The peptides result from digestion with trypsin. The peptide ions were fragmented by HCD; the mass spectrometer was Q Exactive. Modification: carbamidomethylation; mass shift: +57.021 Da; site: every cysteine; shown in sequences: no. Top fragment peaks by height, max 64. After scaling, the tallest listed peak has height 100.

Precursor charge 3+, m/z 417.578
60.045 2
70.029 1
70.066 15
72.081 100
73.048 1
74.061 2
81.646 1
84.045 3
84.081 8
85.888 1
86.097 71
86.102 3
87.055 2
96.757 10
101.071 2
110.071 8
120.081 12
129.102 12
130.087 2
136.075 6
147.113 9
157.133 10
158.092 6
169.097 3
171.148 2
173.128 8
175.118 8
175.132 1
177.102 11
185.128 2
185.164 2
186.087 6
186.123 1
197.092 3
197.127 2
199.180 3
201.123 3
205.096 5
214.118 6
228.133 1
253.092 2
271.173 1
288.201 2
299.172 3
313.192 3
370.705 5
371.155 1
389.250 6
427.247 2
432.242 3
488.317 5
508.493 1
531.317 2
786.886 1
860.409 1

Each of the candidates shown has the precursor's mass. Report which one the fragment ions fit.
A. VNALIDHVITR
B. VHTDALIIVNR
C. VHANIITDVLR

VNALIDHVITR, listed as A.

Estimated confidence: 0.98
Peak annotations: 72.081: immonium V; 86.097: immonium L/I; 157.133: int AL-CO; 175.118: y1; 110.071: immonium H; 186.087: int NA; 389.250: y3; 158.092: y1-NH3; 214.118: b2; 370.705: y6 2+; 488.317: y4; 299.172: int NAL; 197.092: b2-NH3; 313.192: y5 2+; 253.092: int DH; 185.128: int AL; 87.055: immonium N; 427.247: y7 2+; 74.061: immonium T; 186.123: a2